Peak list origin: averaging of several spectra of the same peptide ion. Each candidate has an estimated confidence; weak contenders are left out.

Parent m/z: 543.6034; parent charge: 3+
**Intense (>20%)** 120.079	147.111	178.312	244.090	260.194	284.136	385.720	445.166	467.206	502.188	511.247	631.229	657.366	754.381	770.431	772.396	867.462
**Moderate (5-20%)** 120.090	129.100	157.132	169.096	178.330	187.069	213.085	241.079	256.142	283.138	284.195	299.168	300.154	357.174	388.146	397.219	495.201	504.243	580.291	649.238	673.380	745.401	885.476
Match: E(-18.01)EFGGELIDGGPWLK
Est. probability: 0.99
Alternatives: none
Chemical formula: C76H109N17O23
Theoretical neutral mass: 1627.7882 Da
Intensity explained: 62%
Bonds covered: 10 of 14
Organism: Escherichia coli
Peak identities:
120.079 → F immonium
129.100 → y1-H2O
147.111 → y1
187.069 → GE internal
213.085 → a2
241.079 → b2
244.090 → GGE internal
256.142 → PW-CO internal
260.194 → y2
284.136 → PW internal
300.154 → GEL internal
357.174 → GGEL internal
388.146 → b3
397.219 → PWL internal
445.166 → b4
502.188 → b5
631.229 → b6
657.366 → y6
754.381 → y7-H2O
772.396 → y7
867.462 → y8-H2O
885.476 → y8

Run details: Species of origin: Escherichia coli. The fragmentation method was HCD.